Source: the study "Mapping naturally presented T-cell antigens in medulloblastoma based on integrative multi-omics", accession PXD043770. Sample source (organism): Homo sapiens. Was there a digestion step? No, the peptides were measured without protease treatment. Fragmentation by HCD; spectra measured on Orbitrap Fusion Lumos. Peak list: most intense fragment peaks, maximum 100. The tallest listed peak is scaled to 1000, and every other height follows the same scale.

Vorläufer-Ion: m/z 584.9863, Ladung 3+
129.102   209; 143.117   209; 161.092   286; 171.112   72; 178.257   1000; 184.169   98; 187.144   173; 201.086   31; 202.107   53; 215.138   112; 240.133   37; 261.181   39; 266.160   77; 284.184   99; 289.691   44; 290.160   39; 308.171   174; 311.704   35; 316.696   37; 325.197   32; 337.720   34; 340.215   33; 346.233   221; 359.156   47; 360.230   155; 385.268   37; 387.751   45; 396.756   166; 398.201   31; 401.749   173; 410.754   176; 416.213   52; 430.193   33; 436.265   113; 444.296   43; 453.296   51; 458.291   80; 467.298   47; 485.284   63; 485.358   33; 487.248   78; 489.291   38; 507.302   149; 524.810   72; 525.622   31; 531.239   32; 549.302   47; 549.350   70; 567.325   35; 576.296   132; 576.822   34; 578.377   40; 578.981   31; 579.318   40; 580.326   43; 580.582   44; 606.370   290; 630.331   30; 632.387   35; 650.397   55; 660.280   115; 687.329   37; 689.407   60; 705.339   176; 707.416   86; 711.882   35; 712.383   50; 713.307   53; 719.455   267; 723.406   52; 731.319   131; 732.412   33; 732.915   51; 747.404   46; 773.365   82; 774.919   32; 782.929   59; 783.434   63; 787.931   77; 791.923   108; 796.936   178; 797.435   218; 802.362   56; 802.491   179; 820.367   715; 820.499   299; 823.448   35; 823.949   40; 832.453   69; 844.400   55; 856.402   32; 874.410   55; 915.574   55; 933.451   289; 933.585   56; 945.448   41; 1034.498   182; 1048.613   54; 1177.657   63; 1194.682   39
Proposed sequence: AVHKAVLTIDEKGTEAA
Assignment confidence: 99%
Next best: none in contention
Elemental formula: C76H129N21O26
Monoisotopic mass: 1751.9418 Da
Error: -2.7 ppm
Matched intensity: 60%
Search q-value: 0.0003
Organism: Homo sapiens
Precursor neutral mass: 1751.937 Da
Order not fixed by the main ion series: A1-V2, K12-T14
Assignments:
143.117 a_2
161.092 y_2
171.112 b_2
187.144 internal LT-CO
201.086 internal EA
215.138 internal LT
266.160 internal HK
290.160 b_3-H2O
308.171 b_3
359.156 internal GTEA
360.230 b_7++
401.749 b_8-H2O++
410.754 b_8++
416.213 internal EKGT
430.193 y_5-H2O
436.265 b_4
458.291 b_9-H2O++
467.298 b_9++
489.291 b_5-H2O
507.302 b_5
524.810 b_10++
576.296 y_6
578.377 a_6
578.981 precursor-H2O+++
579.318 precursor-H2O+++ M+1
580.326 b_11-H2O++
606.370 b_6
687.329 y_7-H2O
705.339 y_7
719.455 b_7
732.412 b_14++
732.915 b_14++ M+1
787.931 b_15-H2O++
791.923 y_15++
796.936 b_15++
797.435 b_15++ M+1
802.362 y_8-H2O
802.491 b_8-H2O
820.367 y_8
820.499 b_8
823.448 b_16-H2O++
823.949 b_16-H2O++ M+1
832.453 b_16++
915.574 b_9-H2O
933.451 y_9
933.585 b_9
1034.498 y_10
1048.613 b_10
1177.657 b_11